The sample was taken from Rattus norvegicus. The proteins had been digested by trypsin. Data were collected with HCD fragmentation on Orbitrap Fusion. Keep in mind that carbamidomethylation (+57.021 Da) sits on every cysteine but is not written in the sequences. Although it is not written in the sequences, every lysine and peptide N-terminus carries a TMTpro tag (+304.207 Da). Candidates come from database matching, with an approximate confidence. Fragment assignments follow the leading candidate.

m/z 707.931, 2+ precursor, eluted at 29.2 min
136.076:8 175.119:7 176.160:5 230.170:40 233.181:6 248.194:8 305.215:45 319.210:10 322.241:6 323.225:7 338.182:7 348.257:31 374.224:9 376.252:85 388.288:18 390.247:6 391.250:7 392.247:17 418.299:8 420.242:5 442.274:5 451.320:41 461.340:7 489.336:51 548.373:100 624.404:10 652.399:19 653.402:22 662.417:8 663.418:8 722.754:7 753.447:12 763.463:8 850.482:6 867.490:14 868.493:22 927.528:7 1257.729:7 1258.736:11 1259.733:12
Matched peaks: 451.32 y1+; 548.37 y2+; 662.42 y3+; 763.46 y4+; 376.25 b1+; 489.34 b2+; 652.40 b3+; 753.45 b4+; 867.49 b5+; 348.26 a1+; 461.34 a2+; 624.40 a3+; 136.08 immonium Y; 305.22 intact tag
Proposed sequence: ALYTNPK (99%)
Modifications: only the fixed ones
Calculated monoisotopic mass: 1413.8477 Da
Matched intensity: 62%
Backbone bonds with an ion: 6 of 6
Source protein: Retinoid-inducible serine carboxypeptidase (Scpep1, Q920A6)
Protein positions: 401-407
Taxon: Rattus norvegicus
Neutral mass: 1413.847 Da